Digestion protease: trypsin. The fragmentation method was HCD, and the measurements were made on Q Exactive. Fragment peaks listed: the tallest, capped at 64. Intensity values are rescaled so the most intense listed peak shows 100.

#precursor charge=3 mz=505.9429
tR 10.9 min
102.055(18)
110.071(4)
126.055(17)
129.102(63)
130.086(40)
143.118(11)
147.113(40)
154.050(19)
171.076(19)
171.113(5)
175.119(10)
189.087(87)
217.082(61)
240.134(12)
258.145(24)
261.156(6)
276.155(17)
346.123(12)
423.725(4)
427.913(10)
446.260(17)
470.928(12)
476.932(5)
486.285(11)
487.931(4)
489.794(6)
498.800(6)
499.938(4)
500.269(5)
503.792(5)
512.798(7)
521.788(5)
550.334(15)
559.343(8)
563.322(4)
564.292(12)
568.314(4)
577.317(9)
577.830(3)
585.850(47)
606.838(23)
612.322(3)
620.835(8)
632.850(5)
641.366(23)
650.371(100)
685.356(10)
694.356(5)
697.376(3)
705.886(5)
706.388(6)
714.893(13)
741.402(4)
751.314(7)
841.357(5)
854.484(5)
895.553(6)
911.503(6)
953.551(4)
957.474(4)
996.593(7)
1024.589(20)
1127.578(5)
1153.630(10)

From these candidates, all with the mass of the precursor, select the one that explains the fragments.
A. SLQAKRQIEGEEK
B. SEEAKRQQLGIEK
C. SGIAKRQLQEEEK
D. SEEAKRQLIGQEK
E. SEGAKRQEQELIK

Chosen: B (SEEAKRQQLGIEK). Matched ions (b and y): 5 for A, 16 for B, 6 for C, 11 for D and 5 for E.

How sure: confident, 99%
Assigned peaks:
ion	m/z
y(11)++	650.371
a(2)+	189.087
y(1)-H2O+	129.102
b(2)+	217.082
y(10)++	585.850
y(1)-NH3+	130.086
y(1)+	147.113
y(2)-H2O+	258.145
y(11)-H2O++	641.366
imm(E)	102.055
y(4)+	446.260
y(2)+	276.155
y(9)++	550.334
y(12)++	714.893
b(10)++	564.292
b(3)+	346.123
y(8)++	486.285
internal LG-CO	143.118
b(12)++	685.356
b(11)++	620.835
y(5)+	559.343
y(12)-H2O++ isotope	706.388
y(12)+++	476.932
internal LG	171.113
prec-NH3+++	500.269
y(12)-H2O++	705.886
b(10)+	1127.578
prec-H2O+++	499.938
y(8)-H2O+	953.551
b(8)+	957.474
b(11)-NH3++	612.322